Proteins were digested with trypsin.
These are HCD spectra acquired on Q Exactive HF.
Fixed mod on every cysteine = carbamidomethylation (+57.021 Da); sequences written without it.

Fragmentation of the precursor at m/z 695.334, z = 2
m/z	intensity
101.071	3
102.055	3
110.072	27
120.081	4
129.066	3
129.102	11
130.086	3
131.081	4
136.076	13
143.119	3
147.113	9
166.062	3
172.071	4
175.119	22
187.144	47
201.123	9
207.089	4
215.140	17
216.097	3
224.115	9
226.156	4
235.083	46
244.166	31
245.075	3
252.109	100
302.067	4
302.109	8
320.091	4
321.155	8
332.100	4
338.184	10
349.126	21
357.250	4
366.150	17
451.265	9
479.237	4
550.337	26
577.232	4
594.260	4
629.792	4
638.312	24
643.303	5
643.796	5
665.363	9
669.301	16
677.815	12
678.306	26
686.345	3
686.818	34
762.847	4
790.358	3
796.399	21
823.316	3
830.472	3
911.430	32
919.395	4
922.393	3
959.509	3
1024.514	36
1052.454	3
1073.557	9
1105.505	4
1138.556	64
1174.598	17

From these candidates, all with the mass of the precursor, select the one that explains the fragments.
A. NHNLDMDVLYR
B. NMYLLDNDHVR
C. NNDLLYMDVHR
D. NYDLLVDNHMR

It's A: NHNLDMDVLYR. Tally of matched b and y ions: 14 for A, 2 for B, 2 for C and 2 for D.

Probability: 0.99
Ions assigned: 252.11 = b2+, 1138.56 = y9+, 235.08 = b2-NH3+, 1024.51 = y8+, 686.82 = parent-NH3++, 911.43 = y7+, 110.07 = imm(H), 550.34 = y4+, 638.31 = y10++, 175.12 = y1+, 349.13 = b3-NH3+, 796.40 = y6+, 366.15 = b3+, 136.08 = imm(Y), 338.18 = y2+, 224.12 = a2+, 665.36 = y5+, 451.27 = y3+, 321.16 = y2-NH3+, 577.23 = b5-NH3+, 479.24 = b4+, 629.79 = y10-NH3++, 594.26 = b5+